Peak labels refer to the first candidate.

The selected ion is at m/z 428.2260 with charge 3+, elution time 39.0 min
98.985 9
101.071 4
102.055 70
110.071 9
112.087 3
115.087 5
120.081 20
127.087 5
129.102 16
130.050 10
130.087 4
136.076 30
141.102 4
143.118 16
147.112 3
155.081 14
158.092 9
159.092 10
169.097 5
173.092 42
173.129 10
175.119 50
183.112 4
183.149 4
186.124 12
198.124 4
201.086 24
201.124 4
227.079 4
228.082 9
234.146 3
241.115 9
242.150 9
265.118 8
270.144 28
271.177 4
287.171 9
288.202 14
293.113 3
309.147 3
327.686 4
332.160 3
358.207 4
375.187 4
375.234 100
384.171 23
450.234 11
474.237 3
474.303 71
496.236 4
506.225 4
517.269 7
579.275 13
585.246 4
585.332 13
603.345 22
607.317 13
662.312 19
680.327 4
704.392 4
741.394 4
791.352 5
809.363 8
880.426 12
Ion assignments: y3 375.234, y4 474.303, imm(E) 102.055, y1 175.119, imm(Y) 136.076, b2-NH3 270.144, y5 603.345, b5-H2O 662.312, y2 288.202, y5-H2O 585.332, b4 579.275, b3 450.234, SL-CO internal 173.129, y1-NH3 158.092, b2 287.171, b6 809.363, YE-CO internal 265.118, b6-H2O 791.352, y2-NH3 271.177, b5 680.327, SL-H2O internal 183.112, SL internal 201.124, y3-NH3 358.207, y6 704.392, YE internal 293.113, imm(R-NH3) 112.087
Ranking:
* (cam)-TKYETEVSLR | 60%
* TK(cam)YETEVSLR | 10%
* anything else | 30%
Measured neutral mass: 1281.656 Da

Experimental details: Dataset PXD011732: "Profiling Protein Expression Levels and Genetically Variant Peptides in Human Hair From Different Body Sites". The analysed material came from Homo sapiens. The digesting enzyme was trypsin. Instrument = Q Exactive; fragmentation = HCD.